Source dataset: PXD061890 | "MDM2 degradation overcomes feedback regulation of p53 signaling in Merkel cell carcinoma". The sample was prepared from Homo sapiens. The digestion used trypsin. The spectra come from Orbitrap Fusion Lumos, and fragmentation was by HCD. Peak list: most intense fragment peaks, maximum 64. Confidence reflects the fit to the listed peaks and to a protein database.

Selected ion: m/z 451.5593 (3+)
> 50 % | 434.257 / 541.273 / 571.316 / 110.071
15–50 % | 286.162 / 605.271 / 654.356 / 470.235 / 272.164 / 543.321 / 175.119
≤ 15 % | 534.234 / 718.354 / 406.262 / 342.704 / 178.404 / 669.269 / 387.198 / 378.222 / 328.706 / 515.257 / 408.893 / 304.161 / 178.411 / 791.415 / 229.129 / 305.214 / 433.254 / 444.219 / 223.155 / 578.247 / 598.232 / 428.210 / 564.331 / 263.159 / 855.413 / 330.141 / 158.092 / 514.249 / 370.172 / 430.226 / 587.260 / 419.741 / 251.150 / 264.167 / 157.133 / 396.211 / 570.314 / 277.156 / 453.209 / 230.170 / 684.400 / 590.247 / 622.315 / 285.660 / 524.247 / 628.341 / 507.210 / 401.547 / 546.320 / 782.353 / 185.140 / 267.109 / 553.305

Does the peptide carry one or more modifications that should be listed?
Yes, namely a TMTpro tag on the N-terminus, oxidation on M5 and oxidation on M6.

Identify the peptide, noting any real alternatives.
[+304.2071]-EHLAM[+15.9949]M[+15.9949]ER
Conf.: near certain
Alternative assignments: none

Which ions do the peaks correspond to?
y1 175.119
y2 304.161
y4 598.232
y5 669.269
y6 782.353
b1 434.257
b2 571.316
b2++ 286.162
b3 684.400
b3++ 342.704
b4++ 378.222
y1-NH3 158.092
y3-CH4SO 387.198
y4-CH4SO 534.234
y5-CH4SO 605.271
y6-CH4SO 718.354
y7-CH4SO 855.413
b2-H2O 553.305
b2-H2O++ 277.156
a1 406.262
a2 543.321
p-CH4SO+++ 430.226
internal HL-CO 223.155
internal HL 251.150
Imm-H 110.071
intact tag 305.214

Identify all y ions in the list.
y1, y2, y4, y5 and y6.

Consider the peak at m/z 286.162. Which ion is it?
The peak at m/z 286.162 is assigned to b2++, which represents the first 2 residues (EH), charge 2+.

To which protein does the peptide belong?
Dual specificity protein kinase CLK1 (CLK1, P49759), residues 386 to 393; number of other genes with the same peptide: 2.

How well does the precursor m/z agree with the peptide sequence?
m/z calculated: 451.5589. Resulting error: +0.9 ppm.